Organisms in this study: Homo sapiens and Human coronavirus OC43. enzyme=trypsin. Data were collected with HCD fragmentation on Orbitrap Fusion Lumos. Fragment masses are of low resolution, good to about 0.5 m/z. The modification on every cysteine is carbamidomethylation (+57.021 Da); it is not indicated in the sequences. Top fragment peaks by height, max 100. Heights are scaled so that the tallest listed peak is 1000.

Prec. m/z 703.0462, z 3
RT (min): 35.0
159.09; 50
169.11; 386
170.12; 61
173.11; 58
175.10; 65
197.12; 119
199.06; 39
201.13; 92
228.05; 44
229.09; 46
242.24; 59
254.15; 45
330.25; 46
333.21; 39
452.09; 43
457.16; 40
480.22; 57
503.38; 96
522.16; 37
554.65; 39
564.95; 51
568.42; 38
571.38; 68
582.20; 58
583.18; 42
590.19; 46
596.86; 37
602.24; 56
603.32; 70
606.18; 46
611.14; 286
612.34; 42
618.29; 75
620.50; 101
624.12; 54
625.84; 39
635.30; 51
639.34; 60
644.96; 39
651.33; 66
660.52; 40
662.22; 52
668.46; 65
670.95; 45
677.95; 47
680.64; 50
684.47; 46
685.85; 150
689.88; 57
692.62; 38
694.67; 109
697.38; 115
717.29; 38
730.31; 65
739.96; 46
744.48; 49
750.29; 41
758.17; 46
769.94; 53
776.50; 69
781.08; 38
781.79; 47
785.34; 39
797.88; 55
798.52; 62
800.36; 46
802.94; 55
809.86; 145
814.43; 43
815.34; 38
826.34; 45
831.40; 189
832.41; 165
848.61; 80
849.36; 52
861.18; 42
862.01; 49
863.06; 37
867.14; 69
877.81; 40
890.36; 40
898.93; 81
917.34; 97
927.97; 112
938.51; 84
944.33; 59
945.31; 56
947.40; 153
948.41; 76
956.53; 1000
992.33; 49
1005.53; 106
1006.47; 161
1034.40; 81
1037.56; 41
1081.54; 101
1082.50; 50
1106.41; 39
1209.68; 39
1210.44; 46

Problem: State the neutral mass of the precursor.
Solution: It is 2106.117 Da, since (m/z − 1.00728) × 3 gives that value.

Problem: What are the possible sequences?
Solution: PVGGTTGSQIQHLTQVGIASR
ID confidence: high, 99%

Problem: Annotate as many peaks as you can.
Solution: a(2) = 169.11, y(1) = 175.10, b(2) = 197.12, b(3) = 254.15, y(3) = 333.21, y(5) = 503.38, y(6) = 602.24, parent-H2O(3+) = 697.38, y(7) = 730.31, b(9) = 785.34, y(8) or b(17)(2+) = 831.40, y(16)(2+) = 848.61, y(17)(2+) = 898.93, y(18)(2+) = 927.97, y(19)-H2O(2+) or y(19)-NH3(2+) = 947.40, y(20)(2+) = 1005.53, y(10) = 1081.54, y(10) iso1 = 1082.50, y(11) = 1209.68

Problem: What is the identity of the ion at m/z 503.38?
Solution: m/z 503.38 corresponds to y(5), i.e. the last 5 residues (GIASR), charge 1+.